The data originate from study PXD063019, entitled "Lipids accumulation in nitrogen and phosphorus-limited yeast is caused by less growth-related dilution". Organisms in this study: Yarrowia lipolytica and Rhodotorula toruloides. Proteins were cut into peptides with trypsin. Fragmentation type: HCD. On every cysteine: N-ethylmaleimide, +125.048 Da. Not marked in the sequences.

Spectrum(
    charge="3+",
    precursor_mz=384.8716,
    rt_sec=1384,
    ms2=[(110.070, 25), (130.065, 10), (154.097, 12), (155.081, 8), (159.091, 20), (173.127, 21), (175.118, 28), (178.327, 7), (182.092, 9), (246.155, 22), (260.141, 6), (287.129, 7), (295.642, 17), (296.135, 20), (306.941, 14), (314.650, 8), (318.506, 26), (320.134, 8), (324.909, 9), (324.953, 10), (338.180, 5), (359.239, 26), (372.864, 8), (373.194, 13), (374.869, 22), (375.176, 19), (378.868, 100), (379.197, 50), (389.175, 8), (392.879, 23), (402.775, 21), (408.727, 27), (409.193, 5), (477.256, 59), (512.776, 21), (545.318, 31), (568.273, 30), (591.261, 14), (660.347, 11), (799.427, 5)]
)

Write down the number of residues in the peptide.
Its length is 9 residues.

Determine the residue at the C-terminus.
Arginine (R)

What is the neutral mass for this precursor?
M = (m/z − 1.00728) × 3 = 1151.593 Da.

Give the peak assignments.
y1+ +R = 175.118, y2+ +A = 246.155, y3+ +L = 359.239, y4+ +W = 545.318, y5+ +D = 660.347, y6++ +R = 408.727, y7++ +H = 477.256, y7+++ = 318.506, y8++ +A = 512.776, y6-NH3+ = 799.427, b2-H2O+ = 182.092, b3-NH3+ = 320.134, b5-NH3+ = 591.261, b5-H2O++ = 295.642, b5-NH3++ = 296.135, b6-NH3++ = 389.175, p-H2O+++ = 378.868, p-NH3+++ = 379.197, int(HRD) = 409.193, H immonium = 110.070, W immonium = 159.091

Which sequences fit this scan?
QAHRDWLAR [0.99]